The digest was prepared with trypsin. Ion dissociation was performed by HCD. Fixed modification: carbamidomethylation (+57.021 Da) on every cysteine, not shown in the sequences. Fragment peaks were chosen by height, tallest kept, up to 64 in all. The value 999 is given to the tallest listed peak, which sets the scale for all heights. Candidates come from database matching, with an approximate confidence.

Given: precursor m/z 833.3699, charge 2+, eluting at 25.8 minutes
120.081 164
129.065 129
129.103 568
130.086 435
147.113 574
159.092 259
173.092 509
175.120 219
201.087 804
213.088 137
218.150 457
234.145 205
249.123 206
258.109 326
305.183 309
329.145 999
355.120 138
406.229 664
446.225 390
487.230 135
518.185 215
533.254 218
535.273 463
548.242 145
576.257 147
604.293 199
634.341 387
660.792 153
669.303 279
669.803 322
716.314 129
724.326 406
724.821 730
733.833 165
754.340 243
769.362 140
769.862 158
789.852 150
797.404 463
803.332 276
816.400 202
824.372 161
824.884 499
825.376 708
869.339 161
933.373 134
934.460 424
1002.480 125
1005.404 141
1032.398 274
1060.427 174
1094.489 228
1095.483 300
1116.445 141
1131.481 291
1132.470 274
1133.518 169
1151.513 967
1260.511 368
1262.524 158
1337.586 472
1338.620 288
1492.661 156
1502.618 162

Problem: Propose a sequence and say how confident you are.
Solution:
#1 AEQWGCHYVETSAK (prob. 99%)

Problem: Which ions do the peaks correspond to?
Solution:
| m/z | ion |
|---|---|
| 147.113 | y_1 |
| 218.150 | y_2 |
| 305.183 | y_3 |
| 406.229 | y_4 |
| 535.273 | y_5 |
| 634.341 | y_6 |
| 797.404 | y_7 |
| 934.460 | y_8 |
| 1094.489 | y_9 |
| 1151.513 | y_10 |
| 576.257 | y_10^2 |
| 1337.586 | y_11 |
| 669.303 | y_11^2 |
| 201.087 | b_2 |
| 329.145 | b_3 |
| 869.339 | b_7 |
| 1032.398 | b_8 |
| 1131.481 | b_9 |
| 1260.511 | b_10 |
| 129.103 | y_1-H2O |
| 130.086 | y_1-NH3 |
| 1133.518 | y_10-H2O |
| 660.792 | y_11-NH3^2 |
| 724.326 | y_12-H2O^2 |
| 724.821 | y_12-NH3^2 |
| 1502.618 | b_13-NH3 |
| 173.092 | a_2 |
| 824.372 | p-H2O^2 |
| 258.109 | internal EQ |
| 355.120 | internal GCH |
| 518.185 | internal GCHY |
| 159.092 | immonium W |
| 669.803 | y_11^2 isotope |
| 1095.483 | y_9 isotope |

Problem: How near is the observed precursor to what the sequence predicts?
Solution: The computed m/z is 833.3699; the error is therefore 0.0 ppm.

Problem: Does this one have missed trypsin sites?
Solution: Missed cleavages: none.

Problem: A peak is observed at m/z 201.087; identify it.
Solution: The ion b_2 gives the peak at m/z 201.087; it corresponds to the first 2 residues (AE), charge 1+.

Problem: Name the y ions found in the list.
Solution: y1, y2, y3, y4, y5, y6, y7, y8, y9, y10 and y11.